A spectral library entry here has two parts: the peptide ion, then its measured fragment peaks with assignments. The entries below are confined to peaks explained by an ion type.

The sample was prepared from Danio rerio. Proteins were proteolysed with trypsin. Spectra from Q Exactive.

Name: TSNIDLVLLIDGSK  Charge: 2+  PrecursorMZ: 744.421
129.102 60 y(1)-H2O
130.086 26 y(1)-NH3
147.112 55 y(1)
161.092 25 a(2)
189.086 29 b(2)
285.119 26 b(3)-H2O
291.166 43 y(3)
303.129 40 b(3)
326.244 17 internal LVL
328.184 31 internal DLV
343.161 25 internal NID
406.193 56 y(4)
441.272 29 internal IDLV
519.278 53 y(5)
632.362 55 y(6)
844.514 51 y(8)
1072.622 100 y(10)
1185.697 16 y(11)
Confidence in the match: near certain

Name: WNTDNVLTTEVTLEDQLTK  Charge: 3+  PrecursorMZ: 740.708
159.091 42 immonium W
230.149 19 y(2)-H2O
248.161 33 y(2)
284.103 25 b(2)-NH3
301.127 17 b(2)
361.243 18 y(3)
472.278 20 y(4)-NH3
489.305 21 y(4)
604.330 43 y(5)
712.302 19 b(6)-H2O
713.286 44 b(6)-NH3
715.372 16 y(6)-H2O
730.312 49 b(6)
733.371 85 y(6)
826.372 26 b(7)-NH3
843.392 15 b(7)
846.457 70 y(7)
947.502 100 y(8)
1046.572 49 y(9)
Confidence in the match: near certain